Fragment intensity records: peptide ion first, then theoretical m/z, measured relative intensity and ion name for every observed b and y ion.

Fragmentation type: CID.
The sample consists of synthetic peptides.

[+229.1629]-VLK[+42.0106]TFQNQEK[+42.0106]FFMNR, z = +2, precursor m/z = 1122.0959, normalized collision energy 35
<329.2386, 21> (b1);
<420.2024, 13> (y3);
<442.3227, 48> (b2);
<507.2473, 2> (y7^2+);
<567.2708, 46> (y4);
<571.2766, 5> (y8^2+);
<612.4282, 91> (b3);
<615.8558, 5> (b8^2+);
<628.2980, 4> (y9^2+);
<680.3771, 14> (b9^2+);
<692.3273, 4> (y10^2+);
<713.4759, 65> (b4);
<714.3392, 83> (y5);
<765.4299, 11> (b10^2+);
<816.3854, 17> (y12^2+);
<838.9641, 20> (b11^2+);
<860.5443, 44> (b5);
<884.4447, 86> (y6);
<901.4382, 16> (y13^2+);
<912.4983, 4> (b12^2+);
<957.9802, 24> (y14^2+);
<978.0186, 8> (b13^2+);
<988.6029, 66> (b6);
<1013.4873, 52> (y7);
<1035.0400, 16> (b14^2+);
<1102.6458, 53> (b7);
<1141.5459, 24> (y8);
<1230.7043, 32> (b8);
<1255.5889, 78> (y9);
<1359.7469, 52> (b9);
<1383.6473, 42> (y10);
<1529.8525, 48> (b10);
<1530.7158, 100> (y11);
<1631.7634, 76> (y12);
<1676.9209, 32> (b11);
<1801.8690, 38> (y13);
<1823.9894, 18> (b12);
<1914.9531, 42> (y14);
<1955.0298, 9> (b13)

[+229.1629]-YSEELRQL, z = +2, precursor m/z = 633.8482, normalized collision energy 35
<393.2336, 13> (b1);
<394.2191, 2> (y6^2+);
<416.2616, 10> (y3);
<480.2656, 7> (b2);
<504.2716, 77> (b6^2+);
<529.3456, 87> (y4);
<568.3009, 15> (b7^2+);
<609.3082, 30> (b3);
<658.3882, 16> (y5);
<738.3508, 100> (b4);
<787.4308, 3> (y6);
<851.4348, 23> (b5);
<874.4629, 21> (y7);
<1007.5359, 2> (b6)

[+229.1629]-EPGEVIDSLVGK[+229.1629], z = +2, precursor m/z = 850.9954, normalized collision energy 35
<359.2128, 42> (b1);
<376.2757, 6> (y1);
<433.2972, 32> (y2);
<456.2656, 2> (b2);
<513.2870, 2> (b3);
<532.3656, 27> (y3);
<594.8555, 1> (y9^2+);
<642.3297, 23> (b4);
<645.4497, 8> (y4);
<671.8926, 15> (y11^2+);
<732.4817, 100> (y5);
<741.3980, 18> (b5);
<854.4821, 2> (b6);
<960.5927, 18> (y7);
<969.5090, 64> (b7);
<1056.5410, 7> (b8);
<1059.6611, 15> (y8);
<1169.6251, 10> (b9);
<1188.7037, 2> (y9);
<1245.7252, 2> (y10);
<1268.6936, 13> (b10);
<1325.7150, 5> (b11);
<1342.7780, 66> (y11)

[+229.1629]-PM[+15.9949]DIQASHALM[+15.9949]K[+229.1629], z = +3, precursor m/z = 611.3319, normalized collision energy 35
<376.2757, 30> (y1);
<422.7492, 30> (y5^2+);
<466.2653, 10> (y6^2+);
<523.3112, 40> (y2);
<563.2816, 80> (b8^2+);
<589.2853, 40> (b3);
<598.8002, 100> (b9^2+);
<622.3552, 40> (y9^2+);
<636.3952, 70> (y3);
<655.3422, 50> (b10^2+);
<707.4323, 60> (y4);
<728.8599, 20> (b11^2+);
<830.4280, 10> (b5);
<901.4651, 20> (b6);
<988.4971, 30> (b7)

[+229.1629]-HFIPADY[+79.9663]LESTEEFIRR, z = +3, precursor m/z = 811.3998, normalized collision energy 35
<296.1899, 10> (y4^2+);
<314.1944, 4> (b3^2+);
<331.2201, 4> (y2);
<360.7112, 17> (y5^2+);
<362.7208, 1> (b4^2+);
<367.2291, 18> (b1);
<398.2394, 2> (b5^2+);
<425.2325, 6> (y6^2+);
<444.3041, 6> (y3);
<455.7528, 4> (b6^2+);
<475.7563, 11> (y7^2+);
<514.2975, 41> (b2);
<519.2723, 40> (y8^2+);
<577.2677, 18> (b7^2+);
<583.7936, 16> (y9^2+);
<591.3726, 10> (y4);
<627.3816, 80> (b3);
<633.8097, 5> (b8^2+);
<640.3357, 20> (y10^2+);
<698.3310, 19> (b9^2+);
<720.4152, 11> (y5);
<724.4344, 5> (b4);
<741.8470, 8> (b10^2+);
<761.8505, 69> (y11^2+);
<792.3708, 11> (b11^2+);
<795.4715, 22> (b5);
<819.3640, 5> (y12^2+);
<849.4577, 7> (y6);
<854.8826, 26> (y13^2+);
<856.8922, 6> (b12^2+);
<903.4089, 100> (y14^2+);
<910.4984, 38> (b6);
<921.4135, 11> (b13^2+);
<950.5054, 8> (y7);
<959.9509, 39> (y15^2+);
<994.9476, 6> (b14^2+);
<1033.4851, 37> (y16^2+);
<1037.5375, 7> (y8);
<1051.4897, 4> (b15^2+);
<1129.5403, 37> (b16^2+);
<1153.5281, 6> (b7);
<1166.5801, 3> (y9);
<1266.6122, 5> (b8);
<1279.6641, 2> (y10);
<1395.6548, 12> (b9);
<1522.6937, 2> (y11);
<1708.7578, 2> (y13);
<1712.7770, 2> (b12);
<1805.8105, 3> (y14);
<1841.8196, 1> (b13)

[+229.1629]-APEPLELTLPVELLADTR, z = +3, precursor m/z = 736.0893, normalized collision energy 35
<276.1666, 5> (y2);
<288.1610, 4> (y5^2+);
<344.7030, 3> (y6^2+);
<391.1936, 12> (y3);
<398.2601, 3> (b2);
<409.2243, 4> (y7^2+);
<458.7585, 3> (y8^2+);
<462.2307, 25> (y4);
<507.2849, 24> (y9^2+);
<527.3027, 11> (b3);
<563.8270, 9> (y10^2+);
<575.3148, 17> (y5);
<614.3508, 11> (y11^2+);
<624.3555, 7> (b4);
<670.8928, 47> (y12^2+);
<688.3988, 12> (y6);
<737.4395, 1> (b5);
<817.4414, 9> (y7);
<840.4825, 4> (y15^2+);
<866.4821, 16> (b6);
<916.5098, 7> (y8);
<953.5302, 4> (y17^2+);
<979.5662, 3> (b7);
<1013.5626, 100> (y9);
<1080.6139, 7> (b8);
<1126.6466, 7> (y10);
<1193.6979, 17> (b9);
<1227.6943, 12> (y11)

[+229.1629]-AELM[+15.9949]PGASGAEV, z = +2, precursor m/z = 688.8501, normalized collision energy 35
<247.1288, 9> (y2);
<301.2073, 6> (b1);
<318.1660, 3> (y3);
<375.1874, 6> (y4);
<430.2499, 12> (b2);
<462.2195, 50> (y5);
<533.2566, 5> (y6);
<543.3340, 72> (b3);
<590.2780, 6> (y7);
<690.3694, 3> (b4);
<787.4221, 3> (b5);
<834.3662, 14> (y9);
<844.4436, 6> (b6);
<915.4807, 100> (b7);
<947.4503, 3> (y10);
<1002.5128, 23> (b8);
<1059.5342, 6> (b9);
<1076.4928, 3> (y11);
<1130.5713, 31> (b10)

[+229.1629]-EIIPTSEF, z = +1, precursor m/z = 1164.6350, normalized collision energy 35
<359.2128, 14> (b1);
<472.2969, 40> (b2);
<580.2613, 9> (y5);
<585.3809, 100> (b3);
<682.4337, 3> (b4);
<693.3454, 5> (y6);
<783.4814, 10> (b5);
<806.4294, 1> (y7);
<870.5134, 11> (b6);
<999.5560, 66> (b7)

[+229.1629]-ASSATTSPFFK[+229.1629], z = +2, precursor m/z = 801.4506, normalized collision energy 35
<301.2073, 13> (b1);
<376.2757, 27> (y1);
<388.2393, 13> (b2);
<475.2714, 20> (b3);
<523.3442, 28> (y2);
<528.8000, 5> (y7^2+);
<546.3085, 29> (b4);
<647.3562, 29> (b5);
<670.4125, 7> (y3);
<748.4039, 28> (b6);
<767.4653, 100> (y4);
<835.4359, 48> (b7);
<854.4974, 45> (y5);
<955.5450, 33> (y6);
<1056.5928, 35> (y7);
<1079.5570, 16> (b9);
<1127.6299, 17> (y8);
<1214.6619, 15> (y9);
<1226.6255, 18> (b10);
<1301.6938, 26> (y10)

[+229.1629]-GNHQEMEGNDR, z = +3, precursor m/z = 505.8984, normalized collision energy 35
<175.1190, 13> (y1);
<269.6504, 17> (b3^2+);
<287.1917, 2> (b1);
<290.1459, 3> (y2);
<295.6301, 1> (y5^2+);
<333.6797, 76> (b4^2+);
<361.1503, 5> (y6^2+);
<398.2010, 100> (b5^2+);
<401.2346, 17> (b2);
<404.1888, 5> (y3);
<425.6716, 2> (y7^2+);
<461.2103, 43> (y4);
<463.7212, 21> (b6^2+);
<489.7009, 17> (y8^2+);
<528.2425, 29> (b7^2+);
<538.2935, 64> (b3);
<556.7532, 4> (b8^2+);
<558.2303, 11> (y9^2+);
<590.2529, 34> (y5);
<613.7747, 5> (b9^2+);
<615.2518, 1> (y10^2+);
<666.3521, 5> (b4);
<671.2882, 38> (b10^2+);
<721.2933, 52> (y6);
<795.3947, 1> (b5);
<850.3359, 41> (y7);
<926.4352, 1> (b6);
<978.3945, 4> (y8)

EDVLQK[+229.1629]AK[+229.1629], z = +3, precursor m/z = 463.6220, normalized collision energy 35
<245.0768, 7> (b2);
<344.1452, 18> (b3);
<376.2757, 64> (y1);
<402.7890, 100> (y3^2+);
<447.3128, 97> (y2);
<457.2293, 17> (b4);
<466.8183, 2> (y4^2+);
<471.7765, 20> (b6^2+);
<507.2951, 22> (b7^2+);
<523.3604, 56> (y5^2+);
<572.8945, 15> (y6^2+);
<585.2878, 10> (b5);
<630.4080, 2> (y7^2+)